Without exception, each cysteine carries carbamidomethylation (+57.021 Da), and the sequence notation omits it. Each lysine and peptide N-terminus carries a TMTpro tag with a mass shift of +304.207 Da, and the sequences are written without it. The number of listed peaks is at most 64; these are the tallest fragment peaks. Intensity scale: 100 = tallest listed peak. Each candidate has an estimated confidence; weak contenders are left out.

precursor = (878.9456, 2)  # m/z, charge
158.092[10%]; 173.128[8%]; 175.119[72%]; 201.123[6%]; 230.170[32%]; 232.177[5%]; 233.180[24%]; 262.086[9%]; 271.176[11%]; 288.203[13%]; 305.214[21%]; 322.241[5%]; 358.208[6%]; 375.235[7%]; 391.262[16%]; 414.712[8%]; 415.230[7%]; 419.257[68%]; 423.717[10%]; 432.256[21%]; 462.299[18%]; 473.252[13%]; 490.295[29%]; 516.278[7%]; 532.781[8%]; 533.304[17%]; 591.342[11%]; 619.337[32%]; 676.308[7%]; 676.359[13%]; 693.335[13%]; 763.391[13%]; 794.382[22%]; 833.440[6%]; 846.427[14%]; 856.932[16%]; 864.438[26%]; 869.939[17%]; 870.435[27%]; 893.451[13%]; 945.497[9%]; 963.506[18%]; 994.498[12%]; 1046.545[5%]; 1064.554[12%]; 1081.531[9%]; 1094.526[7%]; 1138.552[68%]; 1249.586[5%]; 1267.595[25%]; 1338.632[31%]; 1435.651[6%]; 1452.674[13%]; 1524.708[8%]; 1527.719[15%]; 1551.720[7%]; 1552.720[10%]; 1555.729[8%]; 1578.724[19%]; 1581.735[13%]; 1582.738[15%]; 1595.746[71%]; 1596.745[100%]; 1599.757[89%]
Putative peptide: NAEGSTVTCTGSIR - 99%
Modifications: only the fixed ones | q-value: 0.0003 | Taxon: Rattus norvegicus | Measured neutral mass: 1755.877 Da | Order taken from the database: none
Ions assigned:
* 158.092 = y1-17
* 173.128 = int(TV-28)
* 175.119 = y1
* 201.123 = int(TV)
* 262.086 = int(TC)
* 271.176 = y2-17
* 288.203 = y2
* 305.214 = cleaved tag
* 358.208 = y3-17
* 375.235 = y3
* 391.262 = a1
* 415.230 = y4-17
* 419.257 = b1
* 432.256 = y4
* 462.299 = a2
* 490.295 = b2
* 516.278 = y5-17
* 533.304 = y5
* 591.342 = a3
* 619.337 = b3
* 676.308 = y6-17
* 676.359 = b4
* 693.335 = y6
* 763.391 = b5
* 794.382 = y7
* 846.427 = b6-18
* 864.438 = b6
* 869.939 = precursor-18^2
* 870.435 = precursor-17^2
* 893.451 = y8
* 945.497 = b7-18
* 963.506 = b7
* 994.498 = y9
* 1046.545 = b8-18
* 1064.554 = b8
* 1081.531 = y10
* 1138.552 = y11
* 1249.586 = y12-18
* 1267.595 = y12
* 1338.632 = y13

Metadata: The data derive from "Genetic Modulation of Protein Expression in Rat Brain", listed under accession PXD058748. The sample was sourced from Rattus norvegicus. Sample conditions: material: whole brain. The protein sample was treated with trypsin for digestion. Spectra from Orbitrap Fusion, fragmentation method HCD.